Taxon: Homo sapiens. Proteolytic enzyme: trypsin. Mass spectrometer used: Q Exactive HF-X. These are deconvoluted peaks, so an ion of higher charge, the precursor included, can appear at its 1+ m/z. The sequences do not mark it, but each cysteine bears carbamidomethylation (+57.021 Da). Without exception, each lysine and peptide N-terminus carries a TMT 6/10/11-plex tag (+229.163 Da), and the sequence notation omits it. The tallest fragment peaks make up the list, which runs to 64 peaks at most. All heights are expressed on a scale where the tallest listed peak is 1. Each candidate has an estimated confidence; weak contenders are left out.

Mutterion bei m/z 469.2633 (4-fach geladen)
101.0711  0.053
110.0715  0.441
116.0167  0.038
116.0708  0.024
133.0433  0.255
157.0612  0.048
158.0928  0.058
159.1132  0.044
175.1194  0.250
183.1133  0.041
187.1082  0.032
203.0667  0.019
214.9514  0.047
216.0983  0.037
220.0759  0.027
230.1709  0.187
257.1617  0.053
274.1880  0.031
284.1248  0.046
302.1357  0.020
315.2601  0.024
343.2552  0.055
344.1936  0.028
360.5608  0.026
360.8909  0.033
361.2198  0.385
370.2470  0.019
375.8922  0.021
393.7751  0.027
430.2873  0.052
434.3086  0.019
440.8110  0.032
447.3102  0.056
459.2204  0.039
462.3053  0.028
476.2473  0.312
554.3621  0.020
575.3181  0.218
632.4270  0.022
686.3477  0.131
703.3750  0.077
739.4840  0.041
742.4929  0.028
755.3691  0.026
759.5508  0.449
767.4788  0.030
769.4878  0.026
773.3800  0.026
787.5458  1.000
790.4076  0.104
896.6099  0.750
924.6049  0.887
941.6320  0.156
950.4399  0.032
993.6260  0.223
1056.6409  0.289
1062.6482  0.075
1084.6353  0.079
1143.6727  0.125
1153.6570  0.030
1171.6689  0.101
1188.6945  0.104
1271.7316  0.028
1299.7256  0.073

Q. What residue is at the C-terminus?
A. Arginine, R.

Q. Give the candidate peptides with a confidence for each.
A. LSKHCSQVDSVR, probability 0.99

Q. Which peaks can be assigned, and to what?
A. imm Q 101.07; imm H 110.07; imm C(cam) 133.04; y1-NH3 158.09; int SV-CO 159.11; y1 175.12; int SV 187.11; int DS 203.07; int SQ 216.10; tag ion 230.17; y2-NH3 257.16; y2 274.19; int VDS-H2O 284.12; int VDS 302.14; a1 315.26; b1 343.26; y3-NH3 344.19; y3 361.22; b2 430.29; y4-NH3 459.22; y4 476.25; y5 575.32; y6-NH3 686.35; y6 703.38; a3 759.55; y7-NH3 773.38; b3 787.55; y7 790.41; a4 896.61; b4 924.60; y8 950.44; a5 1056.64; b5 1084.64; a6 1143.67; b6-H2O 1153.66; b6 1171.67; a7 1271.73; b7 1299.73

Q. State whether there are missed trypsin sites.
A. Cleavage did not occur after K3; the total is 1.

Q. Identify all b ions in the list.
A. b1, b2, b3, b4, b5, b6 and b7.

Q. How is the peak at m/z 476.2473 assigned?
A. m/z 476.2473 is y4: the last 4 residues (DSVR), charge 1+.

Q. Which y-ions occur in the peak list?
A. y1, y2, y3, y4, y5, y6, y7 and y8.